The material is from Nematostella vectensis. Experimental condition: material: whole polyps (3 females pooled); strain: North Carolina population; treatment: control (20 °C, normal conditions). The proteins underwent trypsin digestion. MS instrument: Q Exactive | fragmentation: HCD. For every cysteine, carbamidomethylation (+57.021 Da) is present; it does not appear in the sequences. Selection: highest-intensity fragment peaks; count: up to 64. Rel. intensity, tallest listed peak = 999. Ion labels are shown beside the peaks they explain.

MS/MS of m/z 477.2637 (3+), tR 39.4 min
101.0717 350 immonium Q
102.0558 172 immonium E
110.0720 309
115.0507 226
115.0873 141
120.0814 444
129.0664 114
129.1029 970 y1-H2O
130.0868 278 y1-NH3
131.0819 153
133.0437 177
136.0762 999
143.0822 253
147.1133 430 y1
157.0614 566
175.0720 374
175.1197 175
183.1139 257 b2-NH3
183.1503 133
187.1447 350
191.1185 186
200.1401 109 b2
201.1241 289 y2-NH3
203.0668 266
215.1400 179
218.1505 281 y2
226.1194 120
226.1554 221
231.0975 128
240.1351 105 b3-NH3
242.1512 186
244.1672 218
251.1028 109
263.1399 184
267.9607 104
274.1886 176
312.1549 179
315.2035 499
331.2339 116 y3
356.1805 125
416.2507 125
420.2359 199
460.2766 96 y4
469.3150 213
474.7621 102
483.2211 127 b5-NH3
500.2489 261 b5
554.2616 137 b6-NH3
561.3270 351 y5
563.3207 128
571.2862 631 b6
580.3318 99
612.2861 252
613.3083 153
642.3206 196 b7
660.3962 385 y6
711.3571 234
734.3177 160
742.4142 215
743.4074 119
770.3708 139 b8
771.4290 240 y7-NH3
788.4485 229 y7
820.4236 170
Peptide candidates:
- KAGENAAQVTEIAK | 99%
PTMs: none
Chemical formula: C60H104N18O22
Theoretical neutral mass: 1428.7573 Da
Matched intensity: 39%
Cleavages seen: 10 of 13
Measured neutral mass: 1428.769 Da
Cleavage: one end was not made by the enzyme